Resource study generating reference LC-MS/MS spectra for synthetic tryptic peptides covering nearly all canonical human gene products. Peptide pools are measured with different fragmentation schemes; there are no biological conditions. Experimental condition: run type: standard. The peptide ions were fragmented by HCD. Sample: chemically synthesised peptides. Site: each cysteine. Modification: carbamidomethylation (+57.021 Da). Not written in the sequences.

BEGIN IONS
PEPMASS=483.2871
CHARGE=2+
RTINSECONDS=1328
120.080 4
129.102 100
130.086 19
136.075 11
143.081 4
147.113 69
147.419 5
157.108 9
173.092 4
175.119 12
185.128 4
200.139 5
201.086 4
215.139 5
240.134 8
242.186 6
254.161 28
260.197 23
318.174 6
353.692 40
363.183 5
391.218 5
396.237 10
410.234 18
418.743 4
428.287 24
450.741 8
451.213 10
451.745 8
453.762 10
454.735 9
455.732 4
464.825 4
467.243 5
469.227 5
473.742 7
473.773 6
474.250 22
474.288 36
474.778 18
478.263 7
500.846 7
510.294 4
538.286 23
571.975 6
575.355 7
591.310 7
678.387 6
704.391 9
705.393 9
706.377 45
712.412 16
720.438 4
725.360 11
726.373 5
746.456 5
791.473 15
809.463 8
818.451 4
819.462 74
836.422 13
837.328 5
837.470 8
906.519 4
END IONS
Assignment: RPHFPALK (prob. 99%)
Modifications: none; Molecular formula: C46H72N14O9; Precursor mass error: -1.1 ppm; Bonds covered: 7 of 7; Neutral mass: 964.560 Da; Order not shown by the fragments: none
Peaks accounted for: 120.080 is F immonium | 129.102 is y(1)-H2O | 130.086 is y(1)-NH3 | 147.113 is y(1) | 185.128 is int(AL) | 242.186 is y(2)-H2O | 254.161 is b(2) | 260.197 is y(2) | 318.174 is b(5)++ | 353.692 is b(6)++ | 391.218 is b(3) | 410.234 is b(7)++ | 428.287 is y(4) | 474.778 is parent-NH3++ | 510.294 is a(4) | 538.286 is b(4) | 575.355 is y(5) | 678.387 is a(6) | 706.377 is b(6) | 712.412 is y(6) | 809.463 is y(7) | 819.462 is b(7)